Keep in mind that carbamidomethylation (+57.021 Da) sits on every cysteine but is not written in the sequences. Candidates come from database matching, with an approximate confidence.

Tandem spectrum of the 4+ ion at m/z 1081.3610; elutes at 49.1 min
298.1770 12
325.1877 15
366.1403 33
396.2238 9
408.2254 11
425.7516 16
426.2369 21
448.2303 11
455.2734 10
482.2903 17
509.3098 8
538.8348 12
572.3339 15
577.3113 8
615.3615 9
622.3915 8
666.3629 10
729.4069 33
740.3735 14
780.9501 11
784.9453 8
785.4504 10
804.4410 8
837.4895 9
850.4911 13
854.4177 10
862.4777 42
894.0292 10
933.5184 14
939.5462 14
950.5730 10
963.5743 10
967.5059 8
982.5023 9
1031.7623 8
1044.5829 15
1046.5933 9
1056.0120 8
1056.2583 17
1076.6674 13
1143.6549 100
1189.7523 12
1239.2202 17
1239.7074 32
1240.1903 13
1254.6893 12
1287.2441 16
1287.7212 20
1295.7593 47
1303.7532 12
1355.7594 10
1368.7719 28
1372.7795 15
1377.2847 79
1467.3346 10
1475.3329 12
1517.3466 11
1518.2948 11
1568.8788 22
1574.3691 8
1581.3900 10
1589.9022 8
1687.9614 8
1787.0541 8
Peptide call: QRAVPVQALLLNQELLLNPTHQIYPVTQPLAPVHNPISV as its M+1 isotope, probable, 90%
Chemical formula: C198H322N54O54 | Calculated mass: 4320.4110 Da | Share of listed intensity explained: 71% | Bond coverage: 18 of 38 | Source protein: Beta-casein (CSN2, P05814) | Species: Homo sapiens | Neutral mass: 4321.415 Da (M+1 peak) | Residues whose order the peaks leave open: Q1-V4, P5-A8, N12-E14, N18-Q22, P25-V26, T27-Q28, P32-V33, H34-V39
Peak assignments:
internal PVT	298.1770
internal PVQ	325.1877
internal PVQA	396.2238
b8++	425.7516
internal LNPT	426.2369
internal PVHN	448.2303
b4	455.2734
b9++	482.2903
internal PVQAL	509.3098
b10++	538.8348
y11++	572.3339
internal PTHQI	577.3113
internal PLAPVH	615.3615
internal PVQALL	622.3915
y6	666.3629
internal PTHQIY	740.3735
b14++	780.9501
y15++	784.9453
y15++ iso1	785.4504
b15++	837.4895
b8	850.4911
y8	862.4777
b16++	894.0292
y9	933.5184
b17++	950.5730
b9	963.5743
y10	1046.5933
b10	1076.6674
y11	1143.6549
b11	1189.7523
b22++	1239.2202
y12-NH3	1254.6893
b23-NH3++	1287.2441
b23++	1295.7593
b24-NH3++	1368.7719
y13	1372.7795
b24++	1377.2847
b26++	1475.3329
b27-NH3++	1517.3466
y15	1568.8788
b28-NH3++	1581.3900
b28++	1589.9022
b16	1787.0541

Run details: Sampled organism(s): Homo sapiens. The technique used to fragment the peptides was HCD.